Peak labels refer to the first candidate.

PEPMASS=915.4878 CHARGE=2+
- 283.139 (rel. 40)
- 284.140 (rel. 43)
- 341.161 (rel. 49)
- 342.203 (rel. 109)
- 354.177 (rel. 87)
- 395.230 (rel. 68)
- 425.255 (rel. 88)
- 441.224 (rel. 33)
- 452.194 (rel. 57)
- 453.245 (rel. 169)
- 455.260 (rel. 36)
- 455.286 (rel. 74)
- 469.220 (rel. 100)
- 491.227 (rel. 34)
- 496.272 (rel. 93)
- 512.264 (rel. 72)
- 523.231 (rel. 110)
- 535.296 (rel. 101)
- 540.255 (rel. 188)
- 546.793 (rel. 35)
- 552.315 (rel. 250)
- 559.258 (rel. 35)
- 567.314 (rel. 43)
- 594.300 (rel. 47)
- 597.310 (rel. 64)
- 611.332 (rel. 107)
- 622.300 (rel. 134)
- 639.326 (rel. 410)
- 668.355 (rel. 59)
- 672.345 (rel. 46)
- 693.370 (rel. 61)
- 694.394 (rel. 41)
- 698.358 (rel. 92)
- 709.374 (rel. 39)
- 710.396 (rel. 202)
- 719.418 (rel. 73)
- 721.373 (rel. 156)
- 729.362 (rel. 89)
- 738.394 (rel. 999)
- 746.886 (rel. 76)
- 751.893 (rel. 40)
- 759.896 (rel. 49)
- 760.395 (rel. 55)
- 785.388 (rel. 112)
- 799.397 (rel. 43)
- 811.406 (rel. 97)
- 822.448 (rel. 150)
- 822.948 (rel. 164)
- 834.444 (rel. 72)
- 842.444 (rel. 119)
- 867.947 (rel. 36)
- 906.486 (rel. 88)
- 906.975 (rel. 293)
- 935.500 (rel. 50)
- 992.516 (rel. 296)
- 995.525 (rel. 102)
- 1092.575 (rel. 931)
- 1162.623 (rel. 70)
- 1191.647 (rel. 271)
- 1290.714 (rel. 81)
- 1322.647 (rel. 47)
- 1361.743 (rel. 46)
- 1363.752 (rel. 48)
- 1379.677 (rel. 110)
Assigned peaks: 395.230 y(3), 567.314 y(5), 698.358 y(6), 785.388 y(7), 995.525 y(9), 1092.575 y(10), 546.793 y(10)++, 1191.647 y(11), 1290.714 y(12), 1361.743 y(13), 822.448 y(16)++, 284.140 b(2), 341.161 b(3), 469.220 b(4), 540.255 b(5), 639.326 b(6), 738.394 b(7), 441.224 y(8)-NH3++, 452.194 b(4)-NH3, 523.231 b(5)-NH3, 622.300 b(6)-NH3, 721.373 b(7)-NH3, 512.264 a(5), 611.332 a(6), 710.396 a(7), 906.486 p-H2O++, 906.975 p-NH3++, 283.139 int(PGQ), 354.177 int(PGQA), 453.245 int(PGQAV), 552.315 int(PGQAVV), 597.310 int(PPISMA), 822.948 y(16)++ iso1
Candidate sequences:
1. WPGQAVVPPISMATTFK (secure)
Mass error: +3.5 ppm | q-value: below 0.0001 | Order taken from the database: P9-I10, A13-T14, T15-K17

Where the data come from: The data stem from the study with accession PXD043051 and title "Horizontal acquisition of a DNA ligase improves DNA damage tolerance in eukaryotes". The biological source of the sample is Adineta vaga. Experimental condition: material: whole animal soluble protein extract. Proteolysis was carried out with trypsin. The mass spectrometer was timsTOF Pro.